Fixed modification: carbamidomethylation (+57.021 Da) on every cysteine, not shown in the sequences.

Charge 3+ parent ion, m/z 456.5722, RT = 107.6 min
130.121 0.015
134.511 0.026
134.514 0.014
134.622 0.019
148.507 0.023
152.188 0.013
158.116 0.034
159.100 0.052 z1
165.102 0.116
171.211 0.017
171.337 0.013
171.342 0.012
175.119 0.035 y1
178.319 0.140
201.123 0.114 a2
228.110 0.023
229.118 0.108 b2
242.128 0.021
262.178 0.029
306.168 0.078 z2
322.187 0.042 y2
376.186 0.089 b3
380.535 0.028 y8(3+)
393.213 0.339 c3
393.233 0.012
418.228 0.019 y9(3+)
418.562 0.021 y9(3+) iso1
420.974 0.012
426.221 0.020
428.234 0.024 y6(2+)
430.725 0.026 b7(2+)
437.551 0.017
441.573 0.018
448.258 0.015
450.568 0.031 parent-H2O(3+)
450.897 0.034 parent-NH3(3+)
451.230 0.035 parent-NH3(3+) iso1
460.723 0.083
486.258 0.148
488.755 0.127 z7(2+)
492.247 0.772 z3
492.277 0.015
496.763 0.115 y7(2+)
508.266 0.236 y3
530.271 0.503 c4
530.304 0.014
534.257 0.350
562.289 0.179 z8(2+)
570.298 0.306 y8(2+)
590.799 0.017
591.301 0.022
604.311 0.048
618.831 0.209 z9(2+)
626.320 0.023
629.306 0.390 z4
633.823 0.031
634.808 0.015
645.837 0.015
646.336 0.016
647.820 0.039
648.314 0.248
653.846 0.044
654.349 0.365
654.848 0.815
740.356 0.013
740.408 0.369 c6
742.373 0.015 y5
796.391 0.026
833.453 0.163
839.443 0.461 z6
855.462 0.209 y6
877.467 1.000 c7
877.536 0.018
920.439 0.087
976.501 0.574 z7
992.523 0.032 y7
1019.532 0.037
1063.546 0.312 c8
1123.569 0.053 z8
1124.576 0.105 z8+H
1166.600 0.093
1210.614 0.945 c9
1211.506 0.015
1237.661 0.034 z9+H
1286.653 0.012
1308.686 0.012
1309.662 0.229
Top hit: DIFHLPHWFR [confident]
Modified residues: none; Calculated monoisotopic mass: 1366.6935 Da; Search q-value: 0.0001; Stretches of unproven order: none

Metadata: Sample conditions: organism: Homo sapiens; method: Orbitrap Fusion Lumos, trypsin digest, EThcD. Digestion enzyme: trypsin. The peptide ions were fragmented by EThcD.